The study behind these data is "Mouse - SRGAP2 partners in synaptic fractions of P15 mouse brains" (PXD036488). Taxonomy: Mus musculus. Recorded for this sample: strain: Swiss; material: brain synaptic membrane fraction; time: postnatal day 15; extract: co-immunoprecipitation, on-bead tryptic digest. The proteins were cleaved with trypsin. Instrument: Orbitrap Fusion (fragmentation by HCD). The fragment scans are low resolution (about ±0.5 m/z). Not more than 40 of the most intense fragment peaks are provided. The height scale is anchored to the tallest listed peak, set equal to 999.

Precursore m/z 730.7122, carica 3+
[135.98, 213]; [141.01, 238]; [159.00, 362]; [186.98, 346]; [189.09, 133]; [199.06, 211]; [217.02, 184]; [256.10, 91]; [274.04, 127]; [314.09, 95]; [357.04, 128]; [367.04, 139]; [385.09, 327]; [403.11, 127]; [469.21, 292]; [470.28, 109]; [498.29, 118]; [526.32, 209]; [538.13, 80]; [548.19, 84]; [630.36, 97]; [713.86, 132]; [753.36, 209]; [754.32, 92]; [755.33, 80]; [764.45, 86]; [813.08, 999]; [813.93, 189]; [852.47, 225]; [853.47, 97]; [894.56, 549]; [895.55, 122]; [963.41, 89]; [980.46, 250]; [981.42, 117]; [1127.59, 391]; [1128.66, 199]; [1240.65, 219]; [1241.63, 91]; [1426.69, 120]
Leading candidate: ADSEYPTWLFQVNLGPPKK
Assignment confidence: secure
Mods: none
Molecular formula: C103H152N24O29
Error: -0.4 ppm
Matched intensity: 77%
Backbone bonds with an ion: 13 of 18
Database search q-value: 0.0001
Species: Mus musculus
Order not shown by the fragments: A1-D2, N13-L14, P16-K19
Fragment annotation: 135.98: Imm-Y, 159.00: Imm-W, 186.98: b2+, 256.10: b3-H2O+, 274.04: b3+, 385.09: b4-H2O+, 403.11: b4+, 469.21: y4+, 470.28: y4+ M+1, 526.32: y5+, 538.13: a5+, 548.19: b5-H2O+, 713.86: y12++, 753.36: y7+, 754.32: y7+ M+1, 764.45: y13++, 813.08: y14++, 852.47: y8+, 853.47: y8+ M+1, 894.56: y15++, 980.46: y9+, 981.42: y9+ M+1, 1127.59: y10+, 1128.66: y10+ M+1, 1240.65: y11+, 1241.63: y11+ M+1, 1426.69: y12+